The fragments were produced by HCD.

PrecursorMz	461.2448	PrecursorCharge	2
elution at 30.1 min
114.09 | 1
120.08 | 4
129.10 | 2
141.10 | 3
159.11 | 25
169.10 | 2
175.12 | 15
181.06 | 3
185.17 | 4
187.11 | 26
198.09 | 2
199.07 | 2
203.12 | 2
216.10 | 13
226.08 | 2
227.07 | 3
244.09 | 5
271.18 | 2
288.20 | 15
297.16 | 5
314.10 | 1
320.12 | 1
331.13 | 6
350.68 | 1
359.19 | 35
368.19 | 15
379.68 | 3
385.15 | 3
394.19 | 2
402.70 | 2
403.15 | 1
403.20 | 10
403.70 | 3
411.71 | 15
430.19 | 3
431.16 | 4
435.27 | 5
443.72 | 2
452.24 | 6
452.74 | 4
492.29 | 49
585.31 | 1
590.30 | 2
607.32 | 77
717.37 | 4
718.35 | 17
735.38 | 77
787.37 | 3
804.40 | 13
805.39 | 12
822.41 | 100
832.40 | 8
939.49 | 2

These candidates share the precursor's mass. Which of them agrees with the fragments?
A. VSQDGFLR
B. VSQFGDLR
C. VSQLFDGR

Answer A: VSQDGFLR.

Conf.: high
Explained peaks:
175.12,y1
288.20,y2
435.27,y3
492.29,y4
607.32,y5
735.38,y6
368.19,y6++
822.41,y7
411.71,y7++
187.11,b2
430.19,b4
271.18,y2-NH3
590.30,y5-NH3
717.37,y6-H2O
718.35,y6-NH3
359.19,y6-H2O++
804.40,y7-H2O
805.39,y7-NH3
402.70,y7-H2O++
169.10,b2-H2O
297.16,b3-H2O
159.11,a2
452.24,p-H2O++
452.74,p-NH3++
198.09,int(SQ-H2O)
216.10,int(SQ)
244.09,int(QD)
320.12,int(DGF)
331.13,int(SQD)
120.08,immonium F